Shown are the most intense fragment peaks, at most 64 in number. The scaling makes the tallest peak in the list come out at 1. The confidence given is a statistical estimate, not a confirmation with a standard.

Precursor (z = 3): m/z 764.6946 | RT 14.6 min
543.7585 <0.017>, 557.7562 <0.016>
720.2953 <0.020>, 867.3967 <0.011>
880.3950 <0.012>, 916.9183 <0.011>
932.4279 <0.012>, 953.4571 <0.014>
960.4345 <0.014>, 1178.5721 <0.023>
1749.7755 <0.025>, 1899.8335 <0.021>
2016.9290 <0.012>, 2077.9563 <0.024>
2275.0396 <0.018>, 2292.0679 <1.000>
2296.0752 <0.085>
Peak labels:
* 953.4571 = y(9)
* 1178.5721 = y(11)
* 557.7562 = b(10)++
* 880.3950 = b(16)++
* 2016.9290 = b(19)
* 1899.8335 = b(18)-H2O
* 2292.0679 = precursor
Rank 1: RPPYGGYEGHPQGYAEASVEK (60%)
Precursor neutral mass: 2291.062 Da

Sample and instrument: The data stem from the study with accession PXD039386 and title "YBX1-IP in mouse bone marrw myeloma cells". Origin (species): Mus musculus. Sample conditions: material: bone marrow myeloma cells; treatment: immunoprecipitation with anti-YBX1 antibody; extract: YBX1 immunoprecipitate, in-gel trypsin digest. Proteins were cut into peptides with trypsin. Fragmentation by CID; spectra measured on Q Exactive HF.